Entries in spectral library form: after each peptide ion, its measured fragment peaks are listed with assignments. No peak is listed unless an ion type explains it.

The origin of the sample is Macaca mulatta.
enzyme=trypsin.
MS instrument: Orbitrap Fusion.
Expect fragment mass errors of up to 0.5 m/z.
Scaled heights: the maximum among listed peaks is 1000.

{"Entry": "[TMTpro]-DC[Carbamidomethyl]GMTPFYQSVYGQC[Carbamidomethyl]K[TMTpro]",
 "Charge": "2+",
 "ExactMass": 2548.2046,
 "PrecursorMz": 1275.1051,
 "ms2": [[1939.90, 61, "b14 M+1"], [1938.97, 146, "b14"], [1810.85, 105, "b13"], [1782.84, 112, "y12 M+1"], [1782.02, 146, "y12"], [1754.74, 153, "b12 M+1"], [1753.91, 125, "b12"], [1681.79, 370, "y11 M+1"], [1680.86, 1000, "y11"], [1590.74, 255, "b11"], [1572.67, 132, "b11-H2O"], [1491.70, 104, "b10"], [1473.78, 66, "b10-H2O"], [1437.75, 74, "y9 M+1"], [1436.72, 154, "y9"], [1405.63, 127, "b9 M+1"], [1404.61, 279, "b9"], [1256.55, 79, "y8-NH3"], [1255.66, 70, "y8-H2O"], [1248.59, 64, "a8"], [1146.65, 128, "y7 M+1"], [1145.62, 377, "y7"], [1114.55, 91, "b7 M+1"], [1113.46, 151, "b7"], [1058.56, 77, "y6"], [960.52, 128, "y5 M+1"], [959.63, 171, "y5"], [870.43, 123, "b5 M+1"], [869.36, 465, "b5"], [851.42, 168, "b5-H2O"], [841.29, 70, "a5"], [796.40, 356, "y4"], [768.29, 173, "b4"], [740.34, 113, "a4"], [611.34, 173, "y2"]]}
Match probability: 99%

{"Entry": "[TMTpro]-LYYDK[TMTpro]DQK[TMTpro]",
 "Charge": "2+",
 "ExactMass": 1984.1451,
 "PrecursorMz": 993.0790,
 "ms2": [[1568.91, 246, "y7 M+1"], [1567.88, 313, "y7"], [1534.85, 112, "b7"], [1407.72, 986, "b6 M+1"], [1406.76, 1000, "b6"], [1405.77, 115, "y6 M+1"], [1404.76, 244, "y6"], [1291.71, 147, "b5"], [1241.67, 105, "y5"], [1127.74, 244, "y4 M+1"], [1126.69, 702, "y4"], [859.44, 345, "b4"], [841.46, 136, "b4-H2O"], [744.37, 109, "b3"], [581.38, 191, "b2"], [580.35, 298, "y2 M+1"], [579.34, 590, "y2"], [563.88, 214, "y4^2"], [562.33, 295, "y2-NH3"], [561.40, 134, "y2-H2O"], [451.31, 132, "y1"], [418.22, 202, "b1"]]}
Match probability: 99%

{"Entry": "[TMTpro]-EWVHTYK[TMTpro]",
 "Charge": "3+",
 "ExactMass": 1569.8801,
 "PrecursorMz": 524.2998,
 "ms2": [[720.45, 133, "b3 M+1"], [719.42, 368, "b3"], [716.42, 94, "y3 M+1"], [715.44, 356, "y3"], [620.33, 62, "b2"], [615.38, 93, "y2 M+1"], [614.37, 346, "y2"], [518.34, 1000, "prec-H2O^3"], [479.27, 279, "b5^2"], [452.27, 32, "y1 M+1"], [451.30, 167, "y1"], [428.77, 247, "b4^2"], [426.77, 108, "y4^2"], [417.77, 94, "y4-H2O^2"]]}
Match probability: 99%